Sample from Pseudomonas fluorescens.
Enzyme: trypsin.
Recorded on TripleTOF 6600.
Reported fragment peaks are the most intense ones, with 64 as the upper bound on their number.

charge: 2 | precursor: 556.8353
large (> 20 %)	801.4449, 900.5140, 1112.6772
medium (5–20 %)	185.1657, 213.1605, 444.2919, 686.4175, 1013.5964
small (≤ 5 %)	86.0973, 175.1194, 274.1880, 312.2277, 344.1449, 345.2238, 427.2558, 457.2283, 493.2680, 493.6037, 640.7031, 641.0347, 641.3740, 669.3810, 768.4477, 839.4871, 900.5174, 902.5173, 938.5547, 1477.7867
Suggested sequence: VLVDELVAVR (99%)
Precursor error: -3.6 ppm; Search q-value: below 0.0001; Protein match: DNA-directed RNA polymerase subunit beta (rpoB, A0A0W0HX11); Protein positions: 633-642; Organism: Pseudomonas fluorescens; Precursor neutral mass: 1111.656 Da; Residues the ladder does not order: E5-L6
Peak labels: 900.5140 (y8); 801.4449 (y7); 213.1605 (b2); 185.1657 (a2); 686.4175 (y6); 444.2919 (y4); 1013.5964 (y9); 345.2238 (y3); 669.3810 (b6); 938.5547 (b9); 768.4477 (b7); 457.2283 (int LVDE); 312.2277 (b3); 86.0973 (imm. L/I); 839.4871 (b8); 175.1194 (y1); 427.2558 (b4); 274.1880 (y2); 344.1449 (int VDE)